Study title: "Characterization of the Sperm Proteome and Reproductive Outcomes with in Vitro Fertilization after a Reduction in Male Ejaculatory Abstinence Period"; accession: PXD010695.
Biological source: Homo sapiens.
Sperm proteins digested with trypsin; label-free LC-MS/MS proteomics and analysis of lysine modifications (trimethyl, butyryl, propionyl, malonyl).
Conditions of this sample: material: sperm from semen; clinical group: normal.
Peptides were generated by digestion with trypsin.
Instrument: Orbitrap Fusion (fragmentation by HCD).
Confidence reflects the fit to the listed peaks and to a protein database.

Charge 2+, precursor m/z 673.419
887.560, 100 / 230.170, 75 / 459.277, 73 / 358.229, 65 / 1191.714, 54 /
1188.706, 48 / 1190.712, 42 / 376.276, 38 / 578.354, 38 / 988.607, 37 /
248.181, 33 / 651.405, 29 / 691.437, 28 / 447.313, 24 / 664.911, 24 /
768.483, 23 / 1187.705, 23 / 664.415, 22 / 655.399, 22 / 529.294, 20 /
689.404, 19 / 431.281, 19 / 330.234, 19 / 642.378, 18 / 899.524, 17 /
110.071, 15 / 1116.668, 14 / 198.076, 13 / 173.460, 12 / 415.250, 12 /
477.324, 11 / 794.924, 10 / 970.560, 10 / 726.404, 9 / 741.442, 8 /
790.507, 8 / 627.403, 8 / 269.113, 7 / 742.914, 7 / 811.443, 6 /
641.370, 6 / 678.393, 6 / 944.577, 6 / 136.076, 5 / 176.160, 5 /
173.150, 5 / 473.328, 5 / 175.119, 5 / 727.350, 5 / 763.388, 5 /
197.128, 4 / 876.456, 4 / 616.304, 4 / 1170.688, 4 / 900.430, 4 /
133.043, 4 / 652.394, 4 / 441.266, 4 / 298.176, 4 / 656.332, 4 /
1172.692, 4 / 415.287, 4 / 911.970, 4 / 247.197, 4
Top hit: [TMT6plex]-QTPVIMAK[TMT6plex]
Reliability: secure, 99%
Elemental formula: C55[13C]8H110N12[15N]2O15S
Calculated mass: 1344.8205 Da
Share of listed intensity explained: 57%
Organism: Homo sapiens
Observed mass: 1344.823 Da
Peaks accounted for:
ion	m/z
internal PV	197.13
intact tag	230.17
internal TPV	298.18
a1+	330.23
b1+	358.23
y1+	376.28
a2+	431.28
b2-H2O+	441.27
y2+	447.31
b2+	459.28
y3+	578.35
a4+	627.40
b4+	655.40
parent-H2O++	664.42
parent-NH3++	664.91
y4+	691.44
b5+	768.48
y5+	790.51
y6+	887.56
b6+	899.52
b7+	970.56
y7+	988.61